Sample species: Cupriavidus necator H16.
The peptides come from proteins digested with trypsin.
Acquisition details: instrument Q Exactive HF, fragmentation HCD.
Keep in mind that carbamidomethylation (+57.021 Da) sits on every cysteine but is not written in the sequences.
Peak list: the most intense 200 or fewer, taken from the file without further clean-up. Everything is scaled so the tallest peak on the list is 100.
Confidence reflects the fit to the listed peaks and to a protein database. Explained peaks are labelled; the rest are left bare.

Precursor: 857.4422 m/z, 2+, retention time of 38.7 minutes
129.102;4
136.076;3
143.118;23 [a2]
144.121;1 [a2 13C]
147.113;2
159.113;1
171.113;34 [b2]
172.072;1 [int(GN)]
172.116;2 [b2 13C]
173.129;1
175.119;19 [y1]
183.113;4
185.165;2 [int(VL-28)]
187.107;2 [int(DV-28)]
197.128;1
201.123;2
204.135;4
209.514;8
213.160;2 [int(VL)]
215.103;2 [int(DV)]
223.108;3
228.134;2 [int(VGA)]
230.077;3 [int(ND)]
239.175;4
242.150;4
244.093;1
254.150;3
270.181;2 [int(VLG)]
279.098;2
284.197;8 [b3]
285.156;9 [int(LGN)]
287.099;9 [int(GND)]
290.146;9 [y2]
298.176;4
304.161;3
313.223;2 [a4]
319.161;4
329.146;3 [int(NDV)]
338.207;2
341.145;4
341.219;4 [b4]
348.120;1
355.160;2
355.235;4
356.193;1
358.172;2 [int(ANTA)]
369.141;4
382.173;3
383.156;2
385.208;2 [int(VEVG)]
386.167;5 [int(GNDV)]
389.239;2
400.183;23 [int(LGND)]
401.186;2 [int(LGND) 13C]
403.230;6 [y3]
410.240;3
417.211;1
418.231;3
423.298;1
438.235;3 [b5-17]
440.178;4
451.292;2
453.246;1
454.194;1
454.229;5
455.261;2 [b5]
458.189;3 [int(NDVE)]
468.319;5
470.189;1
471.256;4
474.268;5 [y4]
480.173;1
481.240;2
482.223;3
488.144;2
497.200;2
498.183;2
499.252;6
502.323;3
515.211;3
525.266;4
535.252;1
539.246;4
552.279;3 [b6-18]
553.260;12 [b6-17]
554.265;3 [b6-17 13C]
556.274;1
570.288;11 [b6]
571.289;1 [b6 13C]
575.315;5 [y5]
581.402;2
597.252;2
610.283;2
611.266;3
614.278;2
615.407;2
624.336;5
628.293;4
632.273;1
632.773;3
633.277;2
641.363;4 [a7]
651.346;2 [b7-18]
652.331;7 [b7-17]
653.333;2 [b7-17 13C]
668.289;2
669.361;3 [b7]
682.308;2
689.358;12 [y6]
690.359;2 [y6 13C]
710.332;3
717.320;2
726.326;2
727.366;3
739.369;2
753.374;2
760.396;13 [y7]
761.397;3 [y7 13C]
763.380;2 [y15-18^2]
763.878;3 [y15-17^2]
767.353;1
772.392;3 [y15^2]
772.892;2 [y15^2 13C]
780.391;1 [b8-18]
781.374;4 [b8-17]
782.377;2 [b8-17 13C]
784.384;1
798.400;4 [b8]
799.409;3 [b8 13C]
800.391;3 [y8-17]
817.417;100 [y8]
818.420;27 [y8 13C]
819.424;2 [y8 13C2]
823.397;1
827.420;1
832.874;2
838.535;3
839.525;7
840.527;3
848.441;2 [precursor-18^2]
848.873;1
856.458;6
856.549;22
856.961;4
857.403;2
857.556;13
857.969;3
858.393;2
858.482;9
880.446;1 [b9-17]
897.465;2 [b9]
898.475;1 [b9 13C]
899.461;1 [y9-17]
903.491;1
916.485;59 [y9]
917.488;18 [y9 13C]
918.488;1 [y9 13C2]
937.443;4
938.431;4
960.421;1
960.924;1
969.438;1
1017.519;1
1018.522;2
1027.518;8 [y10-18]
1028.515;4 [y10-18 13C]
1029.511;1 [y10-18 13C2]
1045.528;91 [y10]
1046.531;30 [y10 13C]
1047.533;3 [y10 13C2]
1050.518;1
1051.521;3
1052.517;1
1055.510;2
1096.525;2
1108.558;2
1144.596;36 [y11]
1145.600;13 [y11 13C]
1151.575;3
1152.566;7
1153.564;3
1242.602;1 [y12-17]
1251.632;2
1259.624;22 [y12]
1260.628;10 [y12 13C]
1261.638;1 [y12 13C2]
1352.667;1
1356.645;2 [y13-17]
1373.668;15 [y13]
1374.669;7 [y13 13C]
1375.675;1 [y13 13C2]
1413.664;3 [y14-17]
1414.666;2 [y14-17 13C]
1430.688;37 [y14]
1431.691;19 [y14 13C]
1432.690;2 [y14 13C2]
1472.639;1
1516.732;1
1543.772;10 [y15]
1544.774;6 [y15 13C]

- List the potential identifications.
  AVLGNDVEVGANTAIDR (99%)

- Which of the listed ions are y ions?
  y1, y2, y3, y4, y5, y6, y7, y8, y9, y10, y11, y12, y13, y14 and y15.